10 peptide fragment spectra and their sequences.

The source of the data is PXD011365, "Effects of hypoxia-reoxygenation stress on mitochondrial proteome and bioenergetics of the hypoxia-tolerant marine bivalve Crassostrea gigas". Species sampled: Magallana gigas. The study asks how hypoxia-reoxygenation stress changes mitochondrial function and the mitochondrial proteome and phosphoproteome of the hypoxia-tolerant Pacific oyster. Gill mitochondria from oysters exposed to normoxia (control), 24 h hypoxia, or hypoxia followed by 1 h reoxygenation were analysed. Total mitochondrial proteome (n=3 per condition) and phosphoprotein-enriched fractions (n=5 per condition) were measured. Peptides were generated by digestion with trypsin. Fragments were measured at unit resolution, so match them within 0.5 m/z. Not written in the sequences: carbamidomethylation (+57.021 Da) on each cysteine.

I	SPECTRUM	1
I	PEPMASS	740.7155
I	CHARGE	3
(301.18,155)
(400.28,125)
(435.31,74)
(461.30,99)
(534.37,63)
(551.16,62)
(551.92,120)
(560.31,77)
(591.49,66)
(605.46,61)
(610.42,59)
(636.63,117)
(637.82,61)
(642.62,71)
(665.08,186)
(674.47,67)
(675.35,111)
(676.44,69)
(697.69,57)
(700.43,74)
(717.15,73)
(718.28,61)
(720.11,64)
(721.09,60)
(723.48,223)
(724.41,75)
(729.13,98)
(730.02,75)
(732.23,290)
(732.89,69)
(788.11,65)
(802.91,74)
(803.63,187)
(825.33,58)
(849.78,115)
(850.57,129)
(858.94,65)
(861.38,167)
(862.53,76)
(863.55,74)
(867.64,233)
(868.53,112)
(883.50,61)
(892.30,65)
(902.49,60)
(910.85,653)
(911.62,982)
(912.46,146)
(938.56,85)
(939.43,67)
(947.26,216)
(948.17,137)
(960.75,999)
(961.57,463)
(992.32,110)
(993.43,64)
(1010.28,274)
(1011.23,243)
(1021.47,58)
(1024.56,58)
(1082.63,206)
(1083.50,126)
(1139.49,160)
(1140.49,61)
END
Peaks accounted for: 301.18 -> b3; 400.28 -> b4; 560.31 -> b11 2+; 636.63 -> y12 2+; 665.08 -> y13 2+; 802.91 -> y15 2+; 867.64 -> y16 2+; 892.30 -> b8; 910.85 -> y17 2+; 960.75 -> y18 2+; 1010.28 -> y19 2+
Possible identities:
1) SNVVSEEFGGITQHIGAFTVK | 90%
Theoretical neutral mass: 2219.1222 Da
Error: +1.1 ppm
Bond coverage: 8 of 20
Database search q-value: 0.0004
Precursor neutral mass: 2219.125 Da

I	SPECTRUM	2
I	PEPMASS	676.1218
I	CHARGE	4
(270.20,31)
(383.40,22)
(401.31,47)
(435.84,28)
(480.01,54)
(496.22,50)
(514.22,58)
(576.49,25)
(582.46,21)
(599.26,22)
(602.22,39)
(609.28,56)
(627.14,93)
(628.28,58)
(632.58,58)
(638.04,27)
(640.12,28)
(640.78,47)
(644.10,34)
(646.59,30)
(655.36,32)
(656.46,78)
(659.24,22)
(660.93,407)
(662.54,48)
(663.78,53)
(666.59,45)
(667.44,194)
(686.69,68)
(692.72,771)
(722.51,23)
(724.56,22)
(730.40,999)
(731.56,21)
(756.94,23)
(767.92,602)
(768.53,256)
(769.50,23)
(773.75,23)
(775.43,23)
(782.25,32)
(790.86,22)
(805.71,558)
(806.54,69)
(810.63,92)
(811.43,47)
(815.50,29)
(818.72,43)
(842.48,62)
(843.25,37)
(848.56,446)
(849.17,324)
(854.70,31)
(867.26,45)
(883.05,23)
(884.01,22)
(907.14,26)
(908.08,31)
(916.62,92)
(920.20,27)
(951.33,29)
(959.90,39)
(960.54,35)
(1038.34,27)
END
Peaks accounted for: 401.31 -> b4; 514.22 -> b5; 627.14 -> b13 2+; 667.44 -> y18-H2O 3+ or b7-NH3; 692.72 -> y19 3+; 730.40 -> y20 3+; 767.92 -> y21 3+; 805.71 -> y22 3+; 810.63 -> y14 2+; 848.56 -> y23 3+
Possible identities:
1) GTELLLGVDALGLNVYDKEDKLTPK | 90%
Theoretical neutral mass: 2700.4586 Da
Error: -0.2 ppm
Bond coverage: 7 of 24
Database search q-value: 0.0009
Precursor neutral mass: 2700.458 Da

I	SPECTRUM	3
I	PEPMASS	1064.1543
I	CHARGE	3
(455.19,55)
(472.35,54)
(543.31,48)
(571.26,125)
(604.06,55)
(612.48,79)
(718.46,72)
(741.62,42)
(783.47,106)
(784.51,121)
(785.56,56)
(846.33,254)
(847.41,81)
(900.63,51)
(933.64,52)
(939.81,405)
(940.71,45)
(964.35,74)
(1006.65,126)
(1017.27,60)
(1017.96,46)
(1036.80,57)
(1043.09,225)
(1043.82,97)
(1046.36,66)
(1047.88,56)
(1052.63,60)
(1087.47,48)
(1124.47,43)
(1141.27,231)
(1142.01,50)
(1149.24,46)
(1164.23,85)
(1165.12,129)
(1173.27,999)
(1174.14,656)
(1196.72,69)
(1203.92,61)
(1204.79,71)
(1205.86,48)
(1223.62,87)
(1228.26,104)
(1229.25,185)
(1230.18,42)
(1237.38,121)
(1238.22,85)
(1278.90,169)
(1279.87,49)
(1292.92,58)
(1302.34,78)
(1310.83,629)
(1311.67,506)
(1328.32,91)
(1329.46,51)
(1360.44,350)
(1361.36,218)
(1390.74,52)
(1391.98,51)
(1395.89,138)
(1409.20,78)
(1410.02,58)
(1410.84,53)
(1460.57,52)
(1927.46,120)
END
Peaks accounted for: 543.31 -> a5; 571.26 -> b5; 612.48 -> y10 2+; 718.46 -> b6; 784.51 -> y14 2+; 846.33 -> b7; 847.41 -> b7 M+1; 1124.47 -> y20 2+; 1164.23 -> y21-H2O 2+; 1173.27 -> y21 2+; 1223.62 -> y10; 1228.26 -> y22-H2O 2+; 1237.38 -> y22 2+; 1310.83 -> y23 2+
Possible identities:
1) CPEALFQPSFLGM(ox)ESSGIHETTYNSIMK | 90%
Theoretical neutral mass: 3189.4457 Da
Error: -1.5 ppm
Bond coverage: 6 of 27
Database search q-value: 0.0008
Precursor neutral mass: 3189.441 Da

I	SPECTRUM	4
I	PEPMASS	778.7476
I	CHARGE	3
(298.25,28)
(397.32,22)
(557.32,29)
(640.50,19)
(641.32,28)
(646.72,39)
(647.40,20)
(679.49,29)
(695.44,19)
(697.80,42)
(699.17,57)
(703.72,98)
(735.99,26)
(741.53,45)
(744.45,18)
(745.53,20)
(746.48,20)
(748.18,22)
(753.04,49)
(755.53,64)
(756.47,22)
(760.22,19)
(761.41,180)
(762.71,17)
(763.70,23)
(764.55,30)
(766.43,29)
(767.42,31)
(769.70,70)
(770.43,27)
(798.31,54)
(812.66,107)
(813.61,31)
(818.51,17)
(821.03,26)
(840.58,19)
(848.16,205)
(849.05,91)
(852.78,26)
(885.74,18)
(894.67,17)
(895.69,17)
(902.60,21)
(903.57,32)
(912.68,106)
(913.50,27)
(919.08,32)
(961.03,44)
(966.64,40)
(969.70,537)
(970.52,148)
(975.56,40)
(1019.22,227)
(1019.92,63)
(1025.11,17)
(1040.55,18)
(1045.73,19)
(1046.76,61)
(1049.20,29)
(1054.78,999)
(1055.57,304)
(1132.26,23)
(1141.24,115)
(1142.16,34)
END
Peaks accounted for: 298.25 -> b3; 397.32 -> b4; 703.72 -> y20 3+; 753.04 -> b14 2+; 755.53 -> y14 2+; 812.66 -> y15 2+; 848.16 -> y16 2+; 912.68 -> y17 2+; 969.70 -> y18 2+; 1019.22 -> y19 2+; 1054.78 -> y20 2+
Possible identities:
1) LIAVNEANLDNVTHEEAVAALK | 99%
Theoretical neutral mass: 2333.2227 Da
Error: -0.7 ppm
Bond coverage: 8 of 21
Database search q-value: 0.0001
Precursor neutral mass: 2333.221 Da

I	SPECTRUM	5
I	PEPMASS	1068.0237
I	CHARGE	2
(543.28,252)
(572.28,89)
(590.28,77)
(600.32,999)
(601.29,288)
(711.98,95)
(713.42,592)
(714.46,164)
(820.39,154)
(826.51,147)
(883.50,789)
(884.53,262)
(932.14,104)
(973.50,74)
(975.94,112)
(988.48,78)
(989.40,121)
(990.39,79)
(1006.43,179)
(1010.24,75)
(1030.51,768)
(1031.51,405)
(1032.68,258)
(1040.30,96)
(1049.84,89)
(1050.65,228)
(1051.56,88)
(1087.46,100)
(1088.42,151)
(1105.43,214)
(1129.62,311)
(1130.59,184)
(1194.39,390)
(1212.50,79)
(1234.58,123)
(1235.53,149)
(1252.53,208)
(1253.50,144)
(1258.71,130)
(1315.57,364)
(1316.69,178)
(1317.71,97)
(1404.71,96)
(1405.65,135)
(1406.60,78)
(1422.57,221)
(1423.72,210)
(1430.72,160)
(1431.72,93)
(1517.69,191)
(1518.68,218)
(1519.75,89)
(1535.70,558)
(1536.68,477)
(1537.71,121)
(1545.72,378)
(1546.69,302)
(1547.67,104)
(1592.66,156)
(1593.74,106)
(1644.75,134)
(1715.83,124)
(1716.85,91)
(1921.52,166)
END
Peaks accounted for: 543.28 -> y6; 572.28 -> b6-H2O; 590.28 -> b6; 600.32 -> y7; 601.29 -> y7 M+1; 713.42 -> y8; 714.46 -> y8 M+1; 820.39 -> b8; 826.51 -> y9; 883.50 -> y10; 884.53 -> y10 M+1; 932.14 -> y19 2+; 975.94 -> y20 2+; 988.48 -> b10-H2O; 989.40 -> b10-NH3; 990.39 -> b10-NH3 M+1; 1006.43 -> b10; 1030.51 -> y11; 1031.51 -> y11 M+1; 1087.46 -> b11-H2O; 1088.42 -> b11-NH3; 1105.43 -> b11; 1129.62 -> y12; 1130.59 -> y12 M+1; 1234.58 -> b12-H2O; 1235.53 -> b12-NH3; 1252.53 -> b12; 1253.50 -> b12 M+1; 1258.71 -> y13; 1315.57 -> y14; 1316.69 -> y14 M+1; 1404.71 -> b14-H2O; 1405.65 -> b14-NH3; 1406.60 -> b14-NH3 M+1; 1422.57 -> b14; 1423.72 -> b14 M+1; 1430.72 -> y15; 1431.72 -> y15 M+1; 1517.69 -> b15-H2O; 1518.68 -> b15-NH3; 1519.75 -> b15-NH3 M+1; 1535.70 -> b15; 1536.68 -> b15 M+1; 1545.72 -> y16; 1546.69 -> y16 M+1; 1592.66 -> b16; 1593.74 -> b16 M+1; 1644.75 -> y17; 1715.83 -> y18; 1716.85 -> y18 M+1
Possible identities:
1) NASFAVDDGEVFGLLGPNGAGK | 99%
Theoretical neutral mass: 2134.0331 Da
Error: -0.1 ppm
Bond coverage: 15 of 21
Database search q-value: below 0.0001
Precursor neutral mass: 2134.033 Da

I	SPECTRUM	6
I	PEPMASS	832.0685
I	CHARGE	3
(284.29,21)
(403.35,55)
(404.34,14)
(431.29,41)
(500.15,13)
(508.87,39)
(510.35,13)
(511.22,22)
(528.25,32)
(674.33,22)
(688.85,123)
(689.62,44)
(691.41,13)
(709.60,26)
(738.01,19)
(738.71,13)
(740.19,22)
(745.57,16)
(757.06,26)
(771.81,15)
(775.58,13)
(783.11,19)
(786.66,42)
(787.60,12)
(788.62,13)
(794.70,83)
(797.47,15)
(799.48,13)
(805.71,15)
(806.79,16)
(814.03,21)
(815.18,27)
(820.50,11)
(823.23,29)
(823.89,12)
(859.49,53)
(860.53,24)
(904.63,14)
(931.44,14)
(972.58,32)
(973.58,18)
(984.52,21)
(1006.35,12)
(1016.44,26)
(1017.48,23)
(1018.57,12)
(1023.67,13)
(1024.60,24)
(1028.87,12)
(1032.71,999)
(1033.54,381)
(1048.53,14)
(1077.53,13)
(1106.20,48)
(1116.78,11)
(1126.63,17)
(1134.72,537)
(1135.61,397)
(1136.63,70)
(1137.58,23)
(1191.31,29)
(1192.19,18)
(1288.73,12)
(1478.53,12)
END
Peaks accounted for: 284.29 -> b3; 403.35 -> a4; 431.29 -> b4; 508.87 -> y9 2+; 528.25 -> b5; 688.85 -> y18 3+; 709.60 -> y13 2+; 740.19 -> b13 2+; 794.70 -> y21 3+; 1016.44 -> y9; 1032.71 -> y18 2+; 1106.20 -> y19 2+; 1134.72 -> y20 2+; 1191.31 -> y21 2+
Possible identities:
1) ILGFPCNQFGSQEPGSEEEIKK | 90%
Theoretical neutral mass: 2493.1846 Da
Error: -0.4 ppm
Bond coverage: 7 of 21
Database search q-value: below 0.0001
Precursor neutral mass: 2493.184 Da

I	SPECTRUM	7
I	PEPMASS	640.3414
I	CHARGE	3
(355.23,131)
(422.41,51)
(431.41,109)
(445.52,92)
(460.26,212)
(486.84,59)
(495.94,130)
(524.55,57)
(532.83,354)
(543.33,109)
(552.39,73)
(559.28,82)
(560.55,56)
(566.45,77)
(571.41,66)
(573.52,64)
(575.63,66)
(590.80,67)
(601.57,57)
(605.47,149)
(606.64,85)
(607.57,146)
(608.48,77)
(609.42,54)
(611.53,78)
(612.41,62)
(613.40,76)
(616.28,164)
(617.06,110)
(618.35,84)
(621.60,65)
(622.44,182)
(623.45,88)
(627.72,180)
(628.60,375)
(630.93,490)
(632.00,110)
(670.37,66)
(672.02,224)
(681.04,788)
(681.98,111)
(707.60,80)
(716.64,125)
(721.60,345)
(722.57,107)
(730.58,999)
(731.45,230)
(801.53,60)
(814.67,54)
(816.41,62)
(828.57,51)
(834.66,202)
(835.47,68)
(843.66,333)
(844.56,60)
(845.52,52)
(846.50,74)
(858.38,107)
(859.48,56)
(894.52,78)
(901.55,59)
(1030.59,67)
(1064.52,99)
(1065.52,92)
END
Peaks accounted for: 445.52 -> b7 2+; 460.26 -> y4; 495.94 -> b8 2+; 543.33 -> b9-H2O 2+; 552.39 -> b9 2+; 559.28 -> y5; 566.45 -> b5; 605.47 -> b15 3+; 607.57 -> b10-H2O 2+; 616.28 -> b10 2+; 670.37 -> y6-H2O; 672.02 -> b11-H2O 2+; 681.04 -> b11 2+; 721.60 -> b12-H2O 2+; 730.58 -> b12 2+; 816.41 -> y7; 834.66 -> b14-H2O 2+; 843.66 -> b14 2+; 1030.59 -> y9
Possible identities:
1) RPIAQWHTLQEVPEKS | 99%
Theoretical neutral mass: 1918.0061 Da
Error: -1.9 ppm
Bond coverage: 9 of 15
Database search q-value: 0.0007
Precursor neutral mass: 1918.002 Da

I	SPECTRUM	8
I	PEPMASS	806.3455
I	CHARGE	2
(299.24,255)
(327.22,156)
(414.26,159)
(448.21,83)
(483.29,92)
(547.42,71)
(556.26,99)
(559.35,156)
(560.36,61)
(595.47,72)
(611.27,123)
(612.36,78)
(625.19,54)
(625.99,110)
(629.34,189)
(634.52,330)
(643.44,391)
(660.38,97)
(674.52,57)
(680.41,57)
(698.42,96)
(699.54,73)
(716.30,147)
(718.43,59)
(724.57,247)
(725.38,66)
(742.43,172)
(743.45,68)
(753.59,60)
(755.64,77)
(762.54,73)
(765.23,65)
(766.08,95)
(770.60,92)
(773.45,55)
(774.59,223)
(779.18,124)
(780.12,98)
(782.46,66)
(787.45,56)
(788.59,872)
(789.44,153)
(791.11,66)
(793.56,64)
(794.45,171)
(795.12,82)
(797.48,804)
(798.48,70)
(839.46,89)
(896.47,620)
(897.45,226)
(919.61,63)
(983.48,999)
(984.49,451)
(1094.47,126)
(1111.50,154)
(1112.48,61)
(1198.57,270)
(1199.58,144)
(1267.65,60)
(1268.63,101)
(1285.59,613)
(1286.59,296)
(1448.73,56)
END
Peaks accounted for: 299.24 -> a2; 327.22 -> b2; 414.26 -> b3; 448.21 -> y4; 483.29 -> b4-H2O; 547.42 -> y10-H2O 2+; 556.26 -> y10 2+; 595.47 -> y5; 611.27 -> b5-H2O; 629.34 -> b5; 634.52 -> y12-H2O 2+; 643.44 -> y12 2+; 698.42 -> b6-H2O; 716.30 -> b6; 773.45 -> b7; 797.48 -> parent-H2O 2+; 839.46 -> y7; 896.47 -> y8; 897.45 -> y8 M+1; 983.48 -> y9; 984.49 -> y9 M+1; 1094.47 -> y10-NH3; 1111.50 -> y10; 1112.48 -> y10 M+1; 1198.57 -> y11; 1199.58 -> y11 M+1; 1267.65 -> y12-H2O; 1268.63 -> y12-NH3; 1285.59 -> y12; 1286.59 -> y12 M+1
Possible identities:
1) YYSSQSGDEM(ox)TSLK | 99%
Theoretical neutral mass: 1610.6770 Da
Error: -0.4 ppm
Bond coverage: 8 of 13
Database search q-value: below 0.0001
Precursor neutral mass: 1610.676 Da

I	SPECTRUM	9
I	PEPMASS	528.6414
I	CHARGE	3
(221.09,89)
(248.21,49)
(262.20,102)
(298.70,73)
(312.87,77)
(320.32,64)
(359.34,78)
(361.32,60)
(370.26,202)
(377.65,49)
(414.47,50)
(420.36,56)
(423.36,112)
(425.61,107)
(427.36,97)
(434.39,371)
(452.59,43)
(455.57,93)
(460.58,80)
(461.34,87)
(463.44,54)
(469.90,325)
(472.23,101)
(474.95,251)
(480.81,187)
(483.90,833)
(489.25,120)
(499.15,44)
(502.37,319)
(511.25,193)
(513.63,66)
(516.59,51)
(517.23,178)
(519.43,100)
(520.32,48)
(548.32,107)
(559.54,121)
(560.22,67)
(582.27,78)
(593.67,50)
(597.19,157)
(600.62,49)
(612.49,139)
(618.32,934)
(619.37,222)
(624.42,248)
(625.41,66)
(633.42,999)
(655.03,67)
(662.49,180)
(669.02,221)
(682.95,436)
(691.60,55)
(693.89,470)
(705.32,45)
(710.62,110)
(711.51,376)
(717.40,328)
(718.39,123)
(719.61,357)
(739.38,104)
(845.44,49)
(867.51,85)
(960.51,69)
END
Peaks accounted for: 248.21 -> y2; 312.87 -> b5 2+; 359.34 -> y6 2+; 370.26 -> a3 or b6 2+; 423.36 -> y7 2+; 434.39 -> b7 2+; 474.95 -> b8-H2O 2+; 480.81 -> y8 2+; 483.90 -> b8 2+; 489.25 -> y4; 511.25 -> b4; 548.32 -> b9 2+; 612.49 -> b10 2+; 618.32 -> y5; 619.37 -> y5 M+1; 624.42 -> b5; 625.41 -> b5 M+1; 669.02 -> b11 2+; 710.62 -> b12-H2O 2+; 717.40 -> y6; 718.39 -> y6 M+1; 719.61 -> b12 2+; 739.38 -> b6; 845.44 -> y7; 867.51 -> b7; 960.51 -> y8
Possible identities:
1) IRQLLDQVEQITK | 99%
Theoretical neutral mass: 1582.9043 Da
Error: -1.2 ppm
Bond coverage: 9 of 12
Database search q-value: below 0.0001
Precursor neutral mass: 1582.902 Da

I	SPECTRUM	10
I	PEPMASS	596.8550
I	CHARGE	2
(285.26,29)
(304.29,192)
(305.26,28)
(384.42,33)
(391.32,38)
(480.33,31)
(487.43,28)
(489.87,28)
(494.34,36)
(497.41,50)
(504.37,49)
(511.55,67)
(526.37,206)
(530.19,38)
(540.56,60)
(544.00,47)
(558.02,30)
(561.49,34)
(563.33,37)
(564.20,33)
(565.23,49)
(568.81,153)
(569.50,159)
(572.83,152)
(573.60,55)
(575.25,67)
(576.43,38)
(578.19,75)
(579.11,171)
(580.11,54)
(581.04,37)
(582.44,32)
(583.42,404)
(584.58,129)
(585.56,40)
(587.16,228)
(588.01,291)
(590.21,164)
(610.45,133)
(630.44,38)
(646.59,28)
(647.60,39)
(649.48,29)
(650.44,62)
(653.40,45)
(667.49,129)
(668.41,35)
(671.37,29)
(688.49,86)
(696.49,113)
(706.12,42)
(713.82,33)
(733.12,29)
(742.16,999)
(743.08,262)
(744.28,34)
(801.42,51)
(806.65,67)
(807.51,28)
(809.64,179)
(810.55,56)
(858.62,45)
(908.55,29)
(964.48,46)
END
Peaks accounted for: 285.26 -> b3; 384.42 -> b4; 480.33 -> b5-NH3; 497.41 -> b5; 526.37 -> y6; 582.44 -> a6; 583.42 -> y7; 584.58 -> y7 M+1; 588.01 -> parent-H2O 2+; 610.45 -> b6; 649.48 -> b7-H2O; 650.44 -> b7-NH3; 667.49 -> b7; 668.41 -> b7 M+1; 696.49 -> y8; 809.64 -> y9; 810.55 -> y9 M+1; 908.55 -> y10
Possible identities:
1) VNAVLLGPPGAGK | 99%
Theoretical neutral mass: 1191.6976 Da
Error: -1.8 ppm
Bond coverage: 5 of 12
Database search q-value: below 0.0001
Species: Magallana gigas
Precursor neutral mass: 1191.695 Da